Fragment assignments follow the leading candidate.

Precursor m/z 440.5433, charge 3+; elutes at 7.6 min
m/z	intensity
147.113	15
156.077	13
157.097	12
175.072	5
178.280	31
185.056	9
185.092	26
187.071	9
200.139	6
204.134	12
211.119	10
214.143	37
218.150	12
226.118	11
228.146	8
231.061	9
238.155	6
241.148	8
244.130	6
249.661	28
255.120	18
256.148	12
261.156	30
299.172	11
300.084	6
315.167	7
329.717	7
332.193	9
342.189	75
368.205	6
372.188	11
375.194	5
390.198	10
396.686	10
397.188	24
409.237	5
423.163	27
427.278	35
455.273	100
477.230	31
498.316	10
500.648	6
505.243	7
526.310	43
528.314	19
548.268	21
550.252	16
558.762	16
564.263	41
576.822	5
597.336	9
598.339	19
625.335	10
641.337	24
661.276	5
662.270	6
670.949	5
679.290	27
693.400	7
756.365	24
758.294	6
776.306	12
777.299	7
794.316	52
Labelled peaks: 147.113 -> y1 +K, 261.156 -> y2 +N, 390.198 -> y3 +E, 477.230 -> y4 +S, 564.263 -> y5 +S, 679.290 -> y6 +D, 794.316 -> y7 +D, 228.146 -> b2 +AR, 342.189 -> b3 +N, 455.273 -> b4 +L, 526.310 -> b5 +A, 641.337 -> b6 +D, 756.365 -> b7 +D, 244.130 -> y2-NH3, 372.188 -> y3-H2O, 661.276 -> y6-H2O, 662.270 -> y6-NH3, 776.306 -> y7-H2O, 211.119 -> b2-NH3, 427.278 -> a4, 498.316 -> a5, 175.072 -> internal SS, 187.071 -> internal AD, 231.061 -> internal DD, 299.172 -> internal NLA
Candidate peptides: {"ARNLADDSSENK": "99%"}
Calculated mass: 1318.6113 Da | Mass error: -2.5 ppm | Precursor neutral mass: 1318.608 Da | Residues the ladder does not order: A1-R2

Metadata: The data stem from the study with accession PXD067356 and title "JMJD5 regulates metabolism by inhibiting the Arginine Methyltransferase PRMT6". Organisms in this study: Homo sapiens and Mus musculus. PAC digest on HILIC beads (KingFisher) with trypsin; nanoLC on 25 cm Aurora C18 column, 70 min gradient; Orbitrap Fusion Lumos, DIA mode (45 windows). Experimental condition: genotype: JMJD5 catalytically dead mutant. The protein sample was treated with trypsin for digestion. Instrument = Orbitrap Fusion Lumos; fragmentation = HCD.